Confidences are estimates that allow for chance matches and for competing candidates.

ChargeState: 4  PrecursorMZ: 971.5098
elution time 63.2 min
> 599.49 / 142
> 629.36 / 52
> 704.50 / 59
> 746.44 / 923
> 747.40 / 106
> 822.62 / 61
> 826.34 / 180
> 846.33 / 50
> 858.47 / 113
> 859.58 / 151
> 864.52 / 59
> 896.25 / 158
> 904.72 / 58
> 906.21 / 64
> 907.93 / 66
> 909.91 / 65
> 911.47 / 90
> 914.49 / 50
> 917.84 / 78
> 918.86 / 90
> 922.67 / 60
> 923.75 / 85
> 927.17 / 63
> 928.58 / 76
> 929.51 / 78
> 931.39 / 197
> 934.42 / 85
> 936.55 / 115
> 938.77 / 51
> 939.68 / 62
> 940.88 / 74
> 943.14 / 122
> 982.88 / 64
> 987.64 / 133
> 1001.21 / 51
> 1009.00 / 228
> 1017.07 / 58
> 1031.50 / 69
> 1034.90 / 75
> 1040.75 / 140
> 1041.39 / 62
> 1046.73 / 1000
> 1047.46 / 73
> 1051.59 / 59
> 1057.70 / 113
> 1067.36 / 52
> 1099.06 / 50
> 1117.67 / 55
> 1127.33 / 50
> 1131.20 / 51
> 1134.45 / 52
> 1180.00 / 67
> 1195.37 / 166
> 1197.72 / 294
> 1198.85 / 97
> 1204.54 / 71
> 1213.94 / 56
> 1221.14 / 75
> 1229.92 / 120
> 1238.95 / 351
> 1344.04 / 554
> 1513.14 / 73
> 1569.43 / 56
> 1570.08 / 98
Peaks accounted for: 746.44 is y7 | 859.58 is y8 +I | 987.64 is y9 +Q | 1197.72 is y11 +PI | 599.49 is y11++ | 704.50 is y13++ +PL | 629.36 is b5 | 822.62 is b14++ | 929.51 is b16++ +TI | 1057.70 is b18++ +QQ | 1195.37 is b20++ +FQ | 1238.95 is b21++ +S | 826.34 is b21+++ | 1344.04 is b23++ +PL | 896.25 is b23+++ | 1513.14 is b26++ +PIQ | 1009.00 is b26+++ | 1569.43 is b27++ +I | 1046.73 is b27+++ | 1229.92 is b21-H2O++ | 747.40 is y7 M+1 | 1198.85 is y11 M+1
Peptide call: SREQQPYEGNINKVTIQQFQSPLPIQIPSSQATR
Est. probability: 0.90
Competing matches: none close
Calculated mass: 3882.0024 Da
Precursor mass error: +2.0 ppm
Matched intensity: 62%
Bond coverage: 10 of 33
Precursor neutral mass: 3882.010 Da

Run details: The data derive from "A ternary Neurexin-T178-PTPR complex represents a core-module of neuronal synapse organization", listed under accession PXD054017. The study's record names Mus musculus and Rattus norvegicus. Conditions of this sample: material: brain membrane fraction; treatment: affinity purification with anti-RTN4R; method: Orbitrap Elite, CID top10. Digest: trypsin. MS2 resolution: low (0.5 m/z tolerance).